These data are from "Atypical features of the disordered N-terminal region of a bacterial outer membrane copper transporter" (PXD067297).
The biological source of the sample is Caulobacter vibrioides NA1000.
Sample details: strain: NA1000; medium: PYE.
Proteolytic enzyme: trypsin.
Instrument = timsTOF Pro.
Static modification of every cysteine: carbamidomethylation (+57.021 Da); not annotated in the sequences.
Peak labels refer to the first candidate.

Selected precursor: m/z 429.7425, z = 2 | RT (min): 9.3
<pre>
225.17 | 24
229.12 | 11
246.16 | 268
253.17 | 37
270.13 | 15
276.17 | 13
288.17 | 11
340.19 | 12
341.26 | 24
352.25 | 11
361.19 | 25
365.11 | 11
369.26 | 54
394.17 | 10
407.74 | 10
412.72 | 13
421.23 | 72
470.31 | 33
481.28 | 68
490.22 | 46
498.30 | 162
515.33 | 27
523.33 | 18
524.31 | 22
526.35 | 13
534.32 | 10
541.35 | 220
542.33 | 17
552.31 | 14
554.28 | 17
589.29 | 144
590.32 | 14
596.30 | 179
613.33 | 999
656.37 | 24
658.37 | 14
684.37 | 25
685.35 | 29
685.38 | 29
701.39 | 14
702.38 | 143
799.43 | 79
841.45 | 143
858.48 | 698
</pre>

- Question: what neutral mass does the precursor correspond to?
  857.470 Da, calculated as (m/z − 1.00728) × 2.

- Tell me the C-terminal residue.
  Arginine, i.e. R.

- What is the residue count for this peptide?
  Residues: 7.

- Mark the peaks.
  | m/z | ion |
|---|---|
| 246.16 | y2 |
| 253.17 | b2-17 |
| 341.26 | a3 |
| 361.19 | y3 |
| 369.26 | b3 |
| 421.23 | prec-17^2+ |
| 470.31 | a4 |
| 481.28 | b4-17 |
| 490.22 | y4 |
| 498.30 | b4 |
| 589.29 | y5 |
| 596.30 | b5-17 |
| 613.33 | b5 |
| 656.37 | a6 |
| 684.37 | b6 |
| 685.35 | y6-17 |
| 702.38 | y6 |
| 858.48 | prec |

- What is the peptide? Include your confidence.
  RIVEDAR (firm, 99%)

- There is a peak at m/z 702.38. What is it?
  What appears at m/z 702.38 is y6, namely the last 6 residues (IVEDAR), charge 1+.

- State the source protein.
  Cytidylate kinase (cmk, B8H6A7), residues 202 to 208.